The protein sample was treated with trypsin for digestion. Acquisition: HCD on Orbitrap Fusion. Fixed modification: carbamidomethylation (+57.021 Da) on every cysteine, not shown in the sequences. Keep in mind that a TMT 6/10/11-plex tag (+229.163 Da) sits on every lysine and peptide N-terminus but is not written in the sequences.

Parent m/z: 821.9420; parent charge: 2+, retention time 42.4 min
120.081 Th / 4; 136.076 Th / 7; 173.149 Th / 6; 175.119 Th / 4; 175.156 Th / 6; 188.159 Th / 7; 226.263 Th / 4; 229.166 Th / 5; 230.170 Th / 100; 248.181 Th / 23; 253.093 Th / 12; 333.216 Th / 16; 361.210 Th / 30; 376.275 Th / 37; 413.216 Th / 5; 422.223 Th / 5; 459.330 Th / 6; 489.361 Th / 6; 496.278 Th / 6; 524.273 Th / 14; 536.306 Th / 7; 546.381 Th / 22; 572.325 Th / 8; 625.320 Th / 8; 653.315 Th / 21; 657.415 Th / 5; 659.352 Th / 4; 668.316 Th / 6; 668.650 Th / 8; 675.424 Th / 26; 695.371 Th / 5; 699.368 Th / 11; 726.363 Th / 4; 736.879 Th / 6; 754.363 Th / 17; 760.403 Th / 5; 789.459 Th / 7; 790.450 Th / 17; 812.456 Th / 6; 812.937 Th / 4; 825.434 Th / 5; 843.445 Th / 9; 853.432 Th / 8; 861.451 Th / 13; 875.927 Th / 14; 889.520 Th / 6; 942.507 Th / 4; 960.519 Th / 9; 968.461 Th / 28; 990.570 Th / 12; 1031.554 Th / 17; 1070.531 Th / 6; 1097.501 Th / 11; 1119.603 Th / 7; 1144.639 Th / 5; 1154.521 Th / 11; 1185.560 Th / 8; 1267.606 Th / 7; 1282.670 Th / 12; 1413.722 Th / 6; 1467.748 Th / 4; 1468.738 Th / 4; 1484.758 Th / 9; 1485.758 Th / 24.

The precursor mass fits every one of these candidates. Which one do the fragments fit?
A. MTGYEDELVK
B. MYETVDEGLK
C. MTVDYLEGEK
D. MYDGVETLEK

It's B: MYETVDEGLK. Matched b and y ions stand at 4 for A, 18 for B, 4 for C and 6 for D.

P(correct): 0.99
Interpreted peaks:
230.170	tag ion
376.275	y1
361.210	b1
968.461	b6
675.424	y4
546.381	y3
653.315	b3
754.363	b4
790.450	y5
333.216	a1
524.273	b2
990.570	y7
1282.670	y9
1154.521	b8
1097.501	b7
853.432	b5
625.320	a3
1119.603	y8
136.076	imm(Y)
1267.606	b9
889.520	y6
496.278	a2
489.361	y2
657.415	y4-H2O
825.434	a5
812.937	prec-H2O++
726.363	a4